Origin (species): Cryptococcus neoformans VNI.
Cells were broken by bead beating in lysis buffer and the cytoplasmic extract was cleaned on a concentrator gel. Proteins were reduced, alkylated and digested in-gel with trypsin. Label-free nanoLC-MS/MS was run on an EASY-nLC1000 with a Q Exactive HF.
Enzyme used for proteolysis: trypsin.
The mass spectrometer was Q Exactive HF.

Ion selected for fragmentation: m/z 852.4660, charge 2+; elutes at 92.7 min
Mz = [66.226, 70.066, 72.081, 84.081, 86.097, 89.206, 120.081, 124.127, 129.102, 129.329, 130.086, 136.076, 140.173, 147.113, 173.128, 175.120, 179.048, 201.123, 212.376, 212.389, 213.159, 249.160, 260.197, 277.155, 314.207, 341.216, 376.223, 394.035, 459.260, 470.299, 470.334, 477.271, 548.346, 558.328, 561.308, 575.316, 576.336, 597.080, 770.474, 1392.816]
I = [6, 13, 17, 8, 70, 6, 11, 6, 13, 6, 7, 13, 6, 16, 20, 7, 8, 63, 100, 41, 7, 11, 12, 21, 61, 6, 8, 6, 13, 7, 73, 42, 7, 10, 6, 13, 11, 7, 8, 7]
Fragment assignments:
imm. P	70.066
imm. V	72.081
imm. K-NH3	84.081
imm. L/I	86.097
y(1)-H2O	129.102
y(1)-NH3	130.086
imm. Y	136.076
y(1)	147.113
a(2)	173.128
b(2)	201.123
int VI	213.159
int IY-CO	249.160
y(2)	260.197
int IY	277.155
b(3)	314.207
int VIY	376.223
b(4)-H2O	459.260
y(4)	470.334
b(4)	477.271
a(5)	548.346
b(5)-H2O	558.328
b(5)	576.336
y(8)	770.474
Candidates, best first:
1. TVIYVGDGESGGVPLIK, confident, 99%
Chemical formula: C77H126N18O25 | Precursor error: +1.9 ppm | Intensity explained: 68% | Backbone bonds with an ion: 8 of 16 | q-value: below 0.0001 | Taxon: Cryptococcus neoformans | Neutral mass: 1702.917 Da | Residues whose order the peaks leave open: T1-V2, G6-E9, S10-V13, P14-L15